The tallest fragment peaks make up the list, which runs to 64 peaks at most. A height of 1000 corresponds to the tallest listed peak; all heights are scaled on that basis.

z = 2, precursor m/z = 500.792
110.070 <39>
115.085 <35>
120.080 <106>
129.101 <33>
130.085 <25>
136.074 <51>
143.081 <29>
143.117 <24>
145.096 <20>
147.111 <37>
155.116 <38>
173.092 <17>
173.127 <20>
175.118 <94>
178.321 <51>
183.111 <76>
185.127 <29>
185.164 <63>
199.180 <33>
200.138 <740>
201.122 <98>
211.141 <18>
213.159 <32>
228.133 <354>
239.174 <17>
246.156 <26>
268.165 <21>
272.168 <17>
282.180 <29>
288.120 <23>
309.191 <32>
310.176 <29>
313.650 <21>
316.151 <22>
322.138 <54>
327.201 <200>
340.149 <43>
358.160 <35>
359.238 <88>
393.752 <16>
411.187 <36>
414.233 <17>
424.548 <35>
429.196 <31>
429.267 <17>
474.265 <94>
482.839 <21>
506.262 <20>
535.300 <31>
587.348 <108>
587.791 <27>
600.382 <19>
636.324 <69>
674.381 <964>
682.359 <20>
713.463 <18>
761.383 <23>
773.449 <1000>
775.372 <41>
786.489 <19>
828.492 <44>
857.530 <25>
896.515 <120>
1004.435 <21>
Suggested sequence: NLVSLDIAR
Probability: 0.99
Modifications: none
Molecular formula: C43H77N13O14
Theoretical neutral mass: 999.5713 Da
Cleavages seen: 7 of 8
Residues whose order the peaks leave open: N1-L2
Labelled peaks: 173.127: SL-28 internal, 175.118: y1, 183.111: SL-18 internal, 185.127: IA internal, 185.164: LV-28 internal, 200.138: a2, 201.122: SL internal, 213.159: LV internal, 228.133: b2, 246.156: y2, 309.191: b3-18, 310.176: b3-17, 316.151: SLD internal, 327.201: b3, 359.238: y3, 414.233: b4, 474.265: y4, 587.348: y5, 674.381: y6, 773.449: y7

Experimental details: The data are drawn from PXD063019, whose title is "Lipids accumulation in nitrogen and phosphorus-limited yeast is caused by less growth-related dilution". Species listed for the study: Yarrowia lipolytica and Rhodotorula toruloides. Conditions of this sample: strain: IFO0880; material: cells; method: label-free data-dependent acquisition, Orbitrap Fusion Lumos. Peptides were generated by digestion with trypsin. MS/MS fragmentation: HCD.